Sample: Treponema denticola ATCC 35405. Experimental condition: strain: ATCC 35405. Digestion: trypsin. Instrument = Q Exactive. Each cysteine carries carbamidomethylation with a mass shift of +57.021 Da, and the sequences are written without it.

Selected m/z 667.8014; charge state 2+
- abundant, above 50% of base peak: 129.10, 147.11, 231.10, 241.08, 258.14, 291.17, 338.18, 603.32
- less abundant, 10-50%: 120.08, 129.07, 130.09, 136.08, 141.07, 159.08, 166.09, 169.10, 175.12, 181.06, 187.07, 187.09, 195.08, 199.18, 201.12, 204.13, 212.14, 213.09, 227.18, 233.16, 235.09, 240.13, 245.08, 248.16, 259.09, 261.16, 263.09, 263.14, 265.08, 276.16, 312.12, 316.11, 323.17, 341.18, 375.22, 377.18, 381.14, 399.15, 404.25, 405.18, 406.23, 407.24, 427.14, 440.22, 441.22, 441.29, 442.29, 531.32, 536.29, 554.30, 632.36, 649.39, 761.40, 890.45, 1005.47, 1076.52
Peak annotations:
y1-H2O: 129.10
y1-NH3: 130.09
y1: 147.11
a2: 231.10
b2-H2O: 241.08
y2-H2O: 258.14
b2: 259.09
y2: 276.16
b3-H2O: 312.12
int EAD: 316.11
y3: 375.22
b4-H2O: 427.14
y5: 531.32
y6: 632.36
y7: 761.40
y8: 890.45
y9: 1005.47
y10: 1076.52
Matches:
* EEADEETGVVEK 99%
Molecular formula: C54H87N13O26; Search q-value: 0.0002; Observed mass: 1333.588 Da